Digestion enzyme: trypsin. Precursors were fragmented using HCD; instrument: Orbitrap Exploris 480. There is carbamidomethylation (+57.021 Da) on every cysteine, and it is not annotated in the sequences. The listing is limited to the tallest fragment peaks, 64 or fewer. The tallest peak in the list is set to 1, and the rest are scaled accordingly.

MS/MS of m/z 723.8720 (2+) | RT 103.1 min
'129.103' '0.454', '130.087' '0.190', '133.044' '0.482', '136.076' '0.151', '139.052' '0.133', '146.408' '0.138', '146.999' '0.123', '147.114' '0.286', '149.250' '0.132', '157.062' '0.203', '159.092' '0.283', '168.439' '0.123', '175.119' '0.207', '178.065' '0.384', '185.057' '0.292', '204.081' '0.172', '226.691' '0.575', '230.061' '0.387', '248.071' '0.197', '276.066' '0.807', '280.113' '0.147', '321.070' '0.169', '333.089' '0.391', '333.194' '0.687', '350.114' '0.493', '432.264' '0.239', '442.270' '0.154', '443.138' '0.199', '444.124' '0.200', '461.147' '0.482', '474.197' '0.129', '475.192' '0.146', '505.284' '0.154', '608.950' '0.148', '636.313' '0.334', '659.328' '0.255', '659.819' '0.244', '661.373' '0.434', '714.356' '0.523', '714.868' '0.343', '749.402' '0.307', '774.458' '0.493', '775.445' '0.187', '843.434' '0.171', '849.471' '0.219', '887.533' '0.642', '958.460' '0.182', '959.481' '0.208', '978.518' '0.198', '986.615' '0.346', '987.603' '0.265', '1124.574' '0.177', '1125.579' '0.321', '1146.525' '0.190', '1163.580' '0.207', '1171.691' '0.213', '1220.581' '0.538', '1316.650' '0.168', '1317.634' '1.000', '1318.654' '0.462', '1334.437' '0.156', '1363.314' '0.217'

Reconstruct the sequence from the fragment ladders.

The precursor ion (m/z 723.8720, charge 2+) has a neutral mass of 1445.729 Da.

The y ions, taken from the C-terminus, build up from water plus a proton (19.018):
y1 147.114: +128.096 = K
y2 333.194: +186.080 = W
y3 432.264: +99.070 = V
y5 661.373: +229.109 = a gap that could be Q + T
y6 774.458: +113.085 = L/I
y7 887.533: +113.075 = L/I
y8 986.615: +99.082 = V
y10 1171.691: +185.076 = a gap that could be A + N, or G + Q
From: last y ion; to: whole peptide (MH+); difference: 275.05 = a gap that could be C(+57.02) + D

b-ion ladder, read starting at the N-terminus, from a single proton (1.007):
b2 276.066: +275.059 = a gap that could be C(+57.02) + D
b3 333.089: +57.023 = G
b4 461.147: +128.058 = Q

So far the sequence reads [275.059 Da]GQVLL[229.109 Da]VWK, with masses in place of the unread parts. L stands for leucine or isoleucine, which have the same mass.

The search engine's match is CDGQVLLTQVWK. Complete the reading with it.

275.059 = C[Carbamidomethyl]D (calculated 275.058)
229.109 = TQ (calculated 229.106)
Whole peptide: calculated 1445.734 Da, measured 1445.729.

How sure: 0.99
Marked peaks:
y1-H2O 129.103
y1-NH3 130.087
a1 133.044
y1 147.114
imm(W) 159.092
a2 248.071
b2 276.066
b3 333.089
y2 333.194
y3 432.264
internal-LTQV 442.270
b4-H2O 443.138
b4-NH3 444.124
b4 461.147
y5 661.373
p-H2O++ 714.868
y6 774.458
y7 887.533
y8 986.615
y10 1171.691